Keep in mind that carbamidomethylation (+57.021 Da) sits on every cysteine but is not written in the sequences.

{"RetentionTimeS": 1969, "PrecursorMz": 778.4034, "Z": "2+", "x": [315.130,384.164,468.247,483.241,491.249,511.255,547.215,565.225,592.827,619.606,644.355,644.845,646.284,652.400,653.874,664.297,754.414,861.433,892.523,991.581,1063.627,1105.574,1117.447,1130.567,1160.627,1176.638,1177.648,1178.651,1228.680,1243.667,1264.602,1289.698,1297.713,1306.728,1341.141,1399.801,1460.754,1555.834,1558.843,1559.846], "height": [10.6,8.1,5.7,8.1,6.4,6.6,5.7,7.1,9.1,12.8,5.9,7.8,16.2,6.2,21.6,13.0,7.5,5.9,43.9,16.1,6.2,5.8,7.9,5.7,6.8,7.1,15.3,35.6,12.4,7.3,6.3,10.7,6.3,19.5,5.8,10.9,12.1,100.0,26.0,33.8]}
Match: SYQDAVLEDIFKK (90%)
Modified residues: none | Formula: C71H110N16O23 | Theoretical neutral mass: 1554.7930 Da | Mass error: -0.5 ppm | Intensity explained: 26% | Protein match: Peptidyl-prolyl cis-trans isomerase FKBP7 (FKBP7, Q9Y680) | Residues: 188-200 | Species: Homo sapiens | Measured neutral mass: 1554.792 Da | Residues the ladder does not order: S1-Q3, D4-A5, L7-K13
Identified fragments:
- 315.13: int(QDA)
- 547.22: b5-H2O
- 565.23: b5
- 644.36: y11-H2O++
- 644.85: y11-NH3++
- 646.28: b6-H2O
- 664.30: b6
- 892.52: y7
- 991.58: y8
- 1160.63: y10-NH3
- 1177.65: y10

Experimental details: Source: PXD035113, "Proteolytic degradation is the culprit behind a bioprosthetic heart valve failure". Sample source (organism): Homo sapiens. Digested with trypsin. The data come from maXis.